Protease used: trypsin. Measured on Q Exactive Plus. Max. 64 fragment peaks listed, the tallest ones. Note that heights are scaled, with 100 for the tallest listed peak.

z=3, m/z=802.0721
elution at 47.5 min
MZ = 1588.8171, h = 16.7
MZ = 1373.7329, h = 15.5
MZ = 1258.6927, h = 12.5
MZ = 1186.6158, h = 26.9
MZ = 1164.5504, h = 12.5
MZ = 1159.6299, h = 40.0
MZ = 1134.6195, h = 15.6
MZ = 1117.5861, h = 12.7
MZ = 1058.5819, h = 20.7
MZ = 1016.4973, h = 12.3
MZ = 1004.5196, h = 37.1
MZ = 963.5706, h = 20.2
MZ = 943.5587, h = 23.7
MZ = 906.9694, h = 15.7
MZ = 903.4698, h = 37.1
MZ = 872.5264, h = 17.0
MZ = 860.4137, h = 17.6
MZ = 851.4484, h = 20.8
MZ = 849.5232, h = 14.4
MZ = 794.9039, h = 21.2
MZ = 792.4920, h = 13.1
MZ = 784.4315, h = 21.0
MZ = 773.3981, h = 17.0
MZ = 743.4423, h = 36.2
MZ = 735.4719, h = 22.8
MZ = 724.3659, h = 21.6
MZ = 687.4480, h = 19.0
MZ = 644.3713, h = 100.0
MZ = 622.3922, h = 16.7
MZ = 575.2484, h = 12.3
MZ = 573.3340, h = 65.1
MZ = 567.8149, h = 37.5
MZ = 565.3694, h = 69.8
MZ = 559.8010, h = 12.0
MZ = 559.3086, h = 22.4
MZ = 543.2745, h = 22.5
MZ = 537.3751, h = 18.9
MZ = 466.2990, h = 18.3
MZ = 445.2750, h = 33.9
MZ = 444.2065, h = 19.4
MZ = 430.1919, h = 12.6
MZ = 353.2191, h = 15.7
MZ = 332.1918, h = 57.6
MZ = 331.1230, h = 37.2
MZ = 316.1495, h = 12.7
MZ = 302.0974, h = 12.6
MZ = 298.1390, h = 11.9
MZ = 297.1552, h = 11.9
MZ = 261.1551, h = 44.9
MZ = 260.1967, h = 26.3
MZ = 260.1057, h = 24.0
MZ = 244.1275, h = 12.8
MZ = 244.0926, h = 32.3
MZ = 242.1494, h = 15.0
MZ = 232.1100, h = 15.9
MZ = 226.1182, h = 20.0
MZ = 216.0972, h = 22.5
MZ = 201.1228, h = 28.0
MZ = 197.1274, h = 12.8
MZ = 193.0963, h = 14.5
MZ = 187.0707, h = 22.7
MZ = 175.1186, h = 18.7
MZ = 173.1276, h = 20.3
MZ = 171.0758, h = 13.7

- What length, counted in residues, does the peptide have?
  A total of 22 residues.

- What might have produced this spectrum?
  ISDQMQINTDVTDAAGNKIEIK, probability 99%

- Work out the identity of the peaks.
  1159.6299 -> y11, 331.1230 -> internal-SDQ, 201.1228 -> b2, 260.1967 -> y2, 943.5587 -> y9, 794.9039 -> y15++, 851.4484 -> y16++, 1058.5819 -> y10, 173.1276 -> a2, 444.2065 -> b4, 872.5264 -> y8, 1588.8171 -> y15, 906.9694 -> y17-NH3++, 1373.7329 -> y13, 316.1495 -> b3, 430.1919 -> internal-NTDV, 1258.6927 -> y12, 575.2484 -> b5, 298.1390 -> b3-H2O

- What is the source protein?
  ABC transporter domain-containing protein (PHATRDRAFT_27838, B7G0T6), residues 977 to 998.